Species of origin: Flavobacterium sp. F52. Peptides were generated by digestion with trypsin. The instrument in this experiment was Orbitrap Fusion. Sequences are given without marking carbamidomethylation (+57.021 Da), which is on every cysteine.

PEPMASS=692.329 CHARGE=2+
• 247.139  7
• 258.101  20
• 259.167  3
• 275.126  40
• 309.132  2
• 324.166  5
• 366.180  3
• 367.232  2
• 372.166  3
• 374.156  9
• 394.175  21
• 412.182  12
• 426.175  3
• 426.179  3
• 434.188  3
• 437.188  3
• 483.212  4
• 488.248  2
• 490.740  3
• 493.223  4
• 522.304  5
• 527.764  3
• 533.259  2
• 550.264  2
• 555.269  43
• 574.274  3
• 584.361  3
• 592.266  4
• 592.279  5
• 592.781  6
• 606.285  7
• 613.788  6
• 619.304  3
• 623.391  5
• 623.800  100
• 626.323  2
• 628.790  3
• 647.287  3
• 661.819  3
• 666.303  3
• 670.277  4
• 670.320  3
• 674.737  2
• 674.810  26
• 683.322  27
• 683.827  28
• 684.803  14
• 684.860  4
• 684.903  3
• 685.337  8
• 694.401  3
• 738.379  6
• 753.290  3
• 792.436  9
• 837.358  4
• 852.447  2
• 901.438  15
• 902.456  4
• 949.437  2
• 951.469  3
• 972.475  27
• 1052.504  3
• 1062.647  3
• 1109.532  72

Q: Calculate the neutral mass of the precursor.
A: 1382.643 Da, the result of (m/z minus 1.00728) times 2.

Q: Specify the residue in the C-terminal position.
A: Arginine, R.

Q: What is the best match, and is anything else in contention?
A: HHHAYSEFVTR
Probability: 99%

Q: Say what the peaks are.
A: 275.13: b2 | 372.17: internal-HAY | 394.18: b3-H2O | 412.18: b3 | 522.30: y4 | 555.27: y9²⁺ | 623.80: y10²⁺ | 683.32: parent-H2O²⁺ | 683.83: parent-H2O²⁺ isotope | 738.38: y6 | 901.44: y7 | 972.48: y8 | 1109.53: y9

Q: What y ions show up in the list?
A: y4, y6, y7, y8, y9 and y10.

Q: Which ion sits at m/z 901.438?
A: Peak m/z 901.438 -> y7: the last 7 residues (YSEFVTR), charge 1+.

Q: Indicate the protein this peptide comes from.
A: Acyl-[acyl-carrier-protein] desaturase (desA1, A0AAC9D149, Flavobacterium anhuiense), residues 203 to 213; the same sequence is also encoded elsewhere (other genes: 1).

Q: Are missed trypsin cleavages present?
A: None present.